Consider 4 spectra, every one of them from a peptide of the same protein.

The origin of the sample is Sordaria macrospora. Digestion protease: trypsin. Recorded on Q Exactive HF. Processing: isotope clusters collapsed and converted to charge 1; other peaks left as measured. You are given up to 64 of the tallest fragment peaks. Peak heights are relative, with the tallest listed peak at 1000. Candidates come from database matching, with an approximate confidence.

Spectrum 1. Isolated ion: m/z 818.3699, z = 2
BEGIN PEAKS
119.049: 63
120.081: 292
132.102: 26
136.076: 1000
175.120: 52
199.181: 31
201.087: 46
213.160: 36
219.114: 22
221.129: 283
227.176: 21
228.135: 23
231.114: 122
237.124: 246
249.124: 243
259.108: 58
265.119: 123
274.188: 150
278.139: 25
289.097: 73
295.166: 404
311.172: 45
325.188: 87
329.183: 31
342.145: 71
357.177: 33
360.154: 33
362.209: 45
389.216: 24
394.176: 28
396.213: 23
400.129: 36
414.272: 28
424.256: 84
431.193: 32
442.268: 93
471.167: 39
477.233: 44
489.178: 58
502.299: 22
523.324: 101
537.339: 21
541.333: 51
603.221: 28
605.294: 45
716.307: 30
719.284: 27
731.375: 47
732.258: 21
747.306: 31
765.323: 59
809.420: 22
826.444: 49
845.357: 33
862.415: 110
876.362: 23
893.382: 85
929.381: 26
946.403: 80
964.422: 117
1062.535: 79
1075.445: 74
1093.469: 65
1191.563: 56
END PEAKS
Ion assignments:
mz,ion
132.102,y1 +L
295.166,y2 +Y
396.213,y3 +T
249.124,b2 +TF
362.209,b3 +L
477.233,b4 +D
605.294,b5 +Q
765.323,b6 +C[Carbamidomethyl]
893.382,b7 +Q
964.422,b8 +A
1093.469,b9 +E
231.114,b2-H2O
876.362,b7-NH3
946.403,b8-H2O
1075.445,b9-H2O
221.129,a2
201.087,internal AE
237.124,internal TY-CO
265.119,internal TY
289.097,internal QC[Carbamidomethyl]
357.177,internal LDQ
489.178,internal C[Carbamidomethyl]QAE
120.081,imm. F
136.076,imm. Y
Ranking:
- TFLDQC[Carbamidomethyl]QAEFTYL (very high)

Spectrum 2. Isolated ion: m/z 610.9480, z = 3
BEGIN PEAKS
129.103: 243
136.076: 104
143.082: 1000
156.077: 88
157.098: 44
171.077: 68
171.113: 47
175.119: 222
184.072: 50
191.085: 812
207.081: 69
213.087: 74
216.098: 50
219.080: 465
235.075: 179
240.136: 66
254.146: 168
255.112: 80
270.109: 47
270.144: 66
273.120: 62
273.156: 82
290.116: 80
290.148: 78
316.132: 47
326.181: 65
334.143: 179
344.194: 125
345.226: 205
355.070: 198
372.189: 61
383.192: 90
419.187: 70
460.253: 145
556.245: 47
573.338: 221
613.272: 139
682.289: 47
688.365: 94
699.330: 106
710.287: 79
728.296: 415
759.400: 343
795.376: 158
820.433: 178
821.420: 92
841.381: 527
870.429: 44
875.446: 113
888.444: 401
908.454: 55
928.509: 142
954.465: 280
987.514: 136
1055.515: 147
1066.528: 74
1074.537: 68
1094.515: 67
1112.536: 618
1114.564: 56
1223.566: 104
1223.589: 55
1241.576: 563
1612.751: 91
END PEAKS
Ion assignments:
mz,ion
175.119,y1 +R
290.148,y2 +D
419.187,y3 +E
556.245,y4 +H
613.272,y5 +G
728.296,y6 +S[Formyl]
841.381,y7 +I
954.465,y8 +I
1055.515,y9 +T
1112.536,y10 +G
1241.576,y11 +E
699.330,y13^2+ +GV
1612.751,y16 +AGS
219.080,b2 +SM
290.116,b3 +A
273.120,y2-NH3
710.287,y6-H2O
1094.515,y10-H2O
1223.566,y11-H2O
191.085,a2
129.103,internal GV-CO
157.098,internal GV
216.098,internal AGS
Ranking:
- SMAGSGVEGTIIS[Formyl]GHEDR (high)

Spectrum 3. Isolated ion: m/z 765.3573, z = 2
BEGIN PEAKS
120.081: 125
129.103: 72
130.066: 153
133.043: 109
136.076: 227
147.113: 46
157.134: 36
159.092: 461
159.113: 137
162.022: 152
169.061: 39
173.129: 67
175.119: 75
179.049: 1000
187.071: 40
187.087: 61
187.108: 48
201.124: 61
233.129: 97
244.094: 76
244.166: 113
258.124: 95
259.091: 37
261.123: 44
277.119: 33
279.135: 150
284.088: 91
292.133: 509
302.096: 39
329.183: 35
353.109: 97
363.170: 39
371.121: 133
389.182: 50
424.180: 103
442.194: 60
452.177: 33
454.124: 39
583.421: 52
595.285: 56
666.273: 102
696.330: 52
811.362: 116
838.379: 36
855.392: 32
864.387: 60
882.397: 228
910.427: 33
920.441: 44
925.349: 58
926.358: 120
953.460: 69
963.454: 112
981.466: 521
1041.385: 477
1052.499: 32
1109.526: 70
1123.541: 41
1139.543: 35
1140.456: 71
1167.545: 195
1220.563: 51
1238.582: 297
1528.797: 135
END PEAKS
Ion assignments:
mz,ion
179.049,y1 +C[Carbamidomethyl]
292.133,y2 +L
363.170,y3 +A
595.285,b6
696.330,b7 +T
811.362,b8 +D
882.397,b9 +A
981.466,b10 +V
1167.545,b11 +W
1238.582,b12 +A
864.387,b9-H2O
963.454,b10-H2O
1220.563,b12-H2O
1139.543,a11
187.071,internal DA
258.124,internal WA
133.043,imm. C(cam)
159.092,imm. W
Ranking:
- ATLDGHTDAVWALC[Carbamidomethyl] (very high)

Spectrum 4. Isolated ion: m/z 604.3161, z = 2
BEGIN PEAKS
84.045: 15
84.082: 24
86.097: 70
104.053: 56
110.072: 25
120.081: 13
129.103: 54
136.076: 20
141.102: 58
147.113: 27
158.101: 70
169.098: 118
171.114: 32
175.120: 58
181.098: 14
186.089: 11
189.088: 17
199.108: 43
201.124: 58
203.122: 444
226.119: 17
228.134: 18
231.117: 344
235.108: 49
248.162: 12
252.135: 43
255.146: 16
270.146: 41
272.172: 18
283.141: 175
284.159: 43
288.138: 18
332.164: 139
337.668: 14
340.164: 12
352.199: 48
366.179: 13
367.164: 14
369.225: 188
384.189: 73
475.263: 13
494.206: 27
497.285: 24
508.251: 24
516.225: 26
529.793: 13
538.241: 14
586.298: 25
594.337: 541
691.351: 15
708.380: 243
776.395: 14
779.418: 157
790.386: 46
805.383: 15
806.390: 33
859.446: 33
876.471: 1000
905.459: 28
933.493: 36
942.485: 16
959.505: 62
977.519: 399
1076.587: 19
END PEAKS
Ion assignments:
mz,ion
175.120,y1 +R
272.172,y2 +P
369.225,y3 +P
497.285,y4 +Q
594.337,y5 +P
708.380,y6 +N
779.418,y7 +A
876.471,y8 +P
977.519,y9 +T
1076.587,y10 +V
231.117,b2 +MV
332.164,b3 +T
255.146,y2-NH3
352.199,y3-NH3
691.351,y6-NH3
859.446,y8-NH3
959.505,y9-H2O
529.793,y10-H2O^2+
203.122,a2
141.102,internal PA-CO
169.098,internal PA
171.114,internal TP-CO
181.098,internal TP-H2O
186.089,internal AN
199.108,internal TP
201.124,internal VT
226.119,internal PQ
252.135,internal TPA-H2O
270.146,internal TPA
283.141,internal PAN
340.164,internal NPQ
384.189,internal TPAN
508.251,internal PANPQ
84.045,imm. Q-NH3
104.053,imm. M
Ranking:
- MVTPANPQPPR (very high)

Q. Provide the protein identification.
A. PRO11 (pro11, A0A8S8ZGG8).

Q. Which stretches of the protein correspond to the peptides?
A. TFLDQCQAEFTYL (165-177), MVTPANPQPPR (178-188), ATLDGHTDAVWALC (536-549), SMAGSGVEGTIISGHEDR (733-750).

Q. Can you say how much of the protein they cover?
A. Of 845 residues, they cover 56 (7%).